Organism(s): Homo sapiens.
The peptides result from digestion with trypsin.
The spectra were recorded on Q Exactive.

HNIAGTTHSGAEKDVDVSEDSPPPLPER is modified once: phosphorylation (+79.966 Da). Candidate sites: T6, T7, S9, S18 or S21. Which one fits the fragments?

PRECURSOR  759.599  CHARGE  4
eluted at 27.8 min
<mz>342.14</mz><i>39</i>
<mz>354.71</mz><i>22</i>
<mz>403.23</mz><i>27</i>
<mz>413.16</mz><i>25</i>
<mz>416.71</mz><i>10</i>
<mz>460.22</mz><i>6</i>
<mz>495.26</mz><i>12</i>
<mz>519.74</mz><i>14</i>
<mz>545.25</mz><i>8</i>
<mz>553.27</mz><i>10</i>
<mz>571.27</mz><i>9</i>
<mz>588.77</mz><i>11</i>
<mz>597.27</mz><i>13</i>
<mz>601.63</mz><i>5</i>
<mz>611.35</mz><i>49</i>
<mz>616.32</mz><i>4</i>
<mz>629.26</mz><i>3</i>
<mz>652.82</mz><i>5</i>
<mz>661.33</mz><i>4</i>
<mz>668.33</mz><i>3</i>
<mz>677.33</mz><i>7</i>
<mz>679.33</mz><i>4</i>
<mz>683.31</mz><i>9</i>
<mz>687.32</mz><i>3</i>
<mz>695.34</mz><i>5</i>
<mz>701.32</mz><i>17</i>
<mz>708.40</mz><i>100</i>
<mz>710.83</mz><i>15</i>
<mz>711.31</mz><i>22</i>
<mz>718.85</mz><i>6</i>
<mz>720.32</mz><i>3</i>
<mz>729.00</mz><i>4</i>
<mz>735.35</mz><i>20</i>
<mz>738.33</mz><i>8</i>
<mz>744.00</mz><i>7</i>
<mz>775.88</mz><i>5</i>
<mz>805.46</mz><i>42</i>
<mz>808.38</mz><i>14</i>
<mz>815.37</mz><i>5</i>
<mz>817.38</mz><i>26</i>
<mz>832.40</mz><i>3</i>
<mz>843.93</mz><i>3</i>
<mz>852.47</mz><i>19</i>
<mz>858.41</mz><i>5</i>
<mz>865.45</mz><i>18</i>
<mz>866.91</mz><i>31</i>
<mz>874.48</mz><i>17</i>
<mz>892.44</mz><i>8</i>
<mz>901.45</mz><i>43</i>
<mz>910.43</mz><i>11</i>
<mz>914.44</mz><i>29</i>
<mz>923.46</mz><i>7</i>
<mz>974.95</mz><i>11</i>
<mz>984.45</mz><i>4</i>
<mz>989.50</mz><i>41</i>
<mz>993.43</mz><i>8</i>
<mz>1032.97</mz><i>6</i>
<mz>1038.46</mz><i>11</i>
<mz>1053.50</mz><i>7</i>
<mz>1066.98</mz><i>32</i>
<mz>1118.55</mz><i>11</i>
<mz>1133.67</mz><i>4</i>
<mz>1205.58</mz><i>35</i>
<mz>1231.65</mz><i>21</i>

The peptide is HNIAGTTHSGAEKDVDVSEDS(+79.97)PPPLPER, with the modification on S21. What is seen for b18++ at 910.43 and b19++ at 974.95 fits S21 and does not fit S18. Putting the modification on S21 matches b17++ at 866.91, b18++ at 910.43 and b19++ at 974.95; putting it on S9 does not. S21 fits b17++ at 866.91, b18++ at 910.43 and b19++ at 974.95; the alternative, T7, fails to.

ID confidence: secure
Peak annotations: y6 = 708.40, y5 = 611.35, y7 = 805.46, y9-H3PO4 = 989.50, y11-H3PO4 = 1205.58, b21-H3PO4++ = 1066.98, b17++ = 866.91, y7++ = 403.23, b16++ = 817.38, y6++ = 354.71, y8-H3PO4 = 874.48, b14-H2O++ = 701.32, b16-H2O++ = 808.38, y9-H3PO4++ = 495.26, b18++ = 910.43, y10-H3PO4 = 1118.55, b19++ = 974.95, b12++ = 588.77, b8++ = 416.71, b16+++ = 545.25, y20-H3PO4++ = 1053.50, b7-H2O = 677.33, b9++ = 460.22, b7 = 695.34, b8-NH3 = 815.37, b17-NH3++ = 858.41, b13++ = 652.82, y18+++ = 687.32, b8 = 832.40